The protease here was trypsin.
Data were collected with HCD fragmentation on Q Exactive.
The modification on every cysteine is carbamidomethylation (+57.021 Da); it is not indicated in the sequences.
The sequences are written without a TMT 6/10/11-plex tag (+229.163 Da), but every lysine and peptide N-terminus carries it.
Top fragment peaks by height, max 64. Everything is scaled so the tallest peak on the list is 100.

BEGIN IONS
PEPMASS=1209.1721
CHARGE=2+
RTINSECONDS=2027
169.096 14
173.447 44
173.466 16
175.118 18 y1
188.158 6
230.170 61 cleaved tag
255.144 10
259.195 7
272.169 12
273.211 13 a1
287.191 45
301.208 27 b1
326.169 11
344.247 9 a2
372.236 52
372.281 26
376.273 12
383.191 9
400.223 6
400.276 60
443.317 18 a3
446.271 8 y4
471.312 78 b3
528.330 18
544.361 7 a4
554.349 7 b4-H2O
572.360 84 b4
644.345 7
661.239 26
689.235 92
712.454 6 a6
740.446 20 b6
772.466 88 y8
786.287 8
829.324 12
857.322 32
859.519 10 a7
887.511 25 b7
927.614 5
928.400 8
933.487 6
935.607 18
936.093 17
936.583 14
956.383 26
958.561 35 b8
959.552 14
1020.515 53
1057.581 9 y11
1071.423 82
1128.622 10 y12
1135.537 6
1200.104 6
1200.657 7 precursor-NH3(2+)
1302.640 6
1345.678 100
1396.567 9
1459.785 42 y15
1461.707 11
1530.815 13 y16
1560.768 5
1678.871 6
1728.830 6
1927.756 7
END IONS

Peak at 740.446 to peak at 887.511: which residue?
The interval measures 147.065 and matches phenylalanine (F), residue mass 147.068.

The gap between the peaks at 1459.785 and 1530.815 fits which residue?
The interval measures 71.030 and matches alanine (A), residue mass 71.037.

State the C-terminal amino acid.
The residue is arginine (R).

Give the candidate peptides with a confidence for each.
AAVTPAFAPAYAGIN[+0.9840]GLGVSLAR 98%

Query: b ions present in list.
b1, b3, b4, b6, b7 and b8.

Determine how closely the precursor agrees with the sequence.
Calculated m/z 1209.1731 implies an error of -0.9 ppm.

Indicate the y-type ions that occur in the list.
y1, y4, y8, y11, y12, y15 and y16.